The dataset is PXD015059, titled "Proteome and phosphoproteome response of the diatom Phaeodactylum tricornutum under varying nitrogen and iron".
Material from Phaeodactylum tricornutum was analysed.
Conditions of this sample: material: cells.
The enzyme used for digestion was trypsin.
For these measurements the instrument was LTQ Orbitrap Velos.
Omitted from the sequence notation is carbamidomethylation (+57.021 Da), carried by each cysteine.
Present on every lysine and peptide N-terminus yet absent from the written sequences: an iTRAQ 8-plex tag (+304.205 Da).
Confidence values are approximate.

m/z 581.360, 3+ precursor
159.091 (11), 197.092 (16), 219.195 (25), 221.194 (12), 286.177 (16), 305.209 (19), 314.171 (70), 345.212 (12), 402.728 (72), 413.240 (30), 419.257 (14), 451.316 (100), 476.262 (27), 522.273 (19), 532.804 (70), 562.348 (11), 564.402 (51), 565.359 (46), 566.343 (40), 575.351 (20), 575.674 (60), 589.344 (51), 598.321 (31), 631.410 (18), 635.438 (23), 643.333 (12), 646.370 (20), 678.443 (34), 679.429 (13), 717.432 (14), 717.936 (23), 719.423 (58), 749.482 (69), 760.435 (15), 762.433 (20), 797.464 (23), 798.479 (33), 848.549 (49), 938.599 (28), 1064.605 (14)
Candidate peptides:
* LRDDFILNK [0.90]
Elemental formula: C65[13C]14H132N20[15N]2O21
Calculated mass: 1741.0348 Da
Matched intensity: 44%
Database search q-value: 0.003
Species: Phaeodactylum tricornutum
Measured neutral mass: 1741.058 Da
Order taken from the database: L1-D3
Ion assignments: 305.209 is cleaved tag | 345.212 is b3²⁺ | 402.728 is b4²⁺ | 451.316 is y1 | 476.262 is b5²⁺ | 532.804 is b6²⁺ | 565.359 is y2 | 575.351 is precursor-H2O³⁺ | 575.674 is precursor-NH3³⁺ | 589.344 is b7²⁺ | 646.370 is b8²⁺ | 678.443 is y3 | 938.599 is y5 | 1064.605 is b6